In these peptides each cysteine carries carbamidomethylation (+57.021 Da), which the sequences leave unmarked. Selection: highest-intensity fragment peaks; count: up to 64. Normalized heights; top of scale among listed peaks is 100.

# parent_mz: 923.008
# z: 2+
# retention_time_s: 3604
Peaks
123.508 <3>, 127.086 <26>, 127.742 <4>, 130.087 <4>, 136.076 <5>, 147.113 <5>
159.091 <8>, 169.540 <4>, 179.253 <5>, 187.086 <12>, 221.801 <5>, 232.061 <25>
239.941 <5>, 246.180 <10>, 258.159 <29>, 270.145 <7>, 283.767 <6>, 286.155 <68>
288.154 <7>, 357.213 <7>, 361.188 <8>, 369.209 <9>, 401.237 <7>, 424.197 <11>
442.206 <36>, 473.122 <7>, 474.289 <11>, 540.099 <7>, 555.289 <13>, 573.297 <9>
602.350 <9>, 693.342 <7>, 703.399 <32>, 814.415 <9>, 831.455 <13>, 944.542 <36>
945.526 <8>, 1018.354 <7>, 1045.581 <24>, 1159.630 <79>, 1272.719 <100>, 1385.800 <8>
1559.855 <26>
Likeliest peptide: VWSSIINTLQTQVEVK - 0.99
Modified residues: none
Theoretical neutral mass: 1844.0044 Da
Matched intensity: 76%
Bond coverage: 12 of 15
Source protein: DEP domain-containing protein 7 (DEPDC7, Q96QD5)
Observed mass: 1844.001 Da
Identified fragments: 130.087 is y1-17, 147.113 is y1, 159.091 is imm W, 246.180 is y2, 258.159 is a2, 270.145 is int. SSI-18, 286.155 is b2, 288.154 is int. SSI, 357.213 is y3-18, 401.237 is int. SSII, 442.206 is b4-18, 474.289 is y4, 555.289 is b5-18, 573.297 is b5, 602.350 is y5, 703.399 is y6, 831.455 is y7, 944.542 is y8, 1045.581 is y9, 1159.630 is y10, 1272.719 is y11, 1385.800 is y12, 1559.855 is y14

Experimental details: Source organism: Homo sapiens. Frag. method: HCD.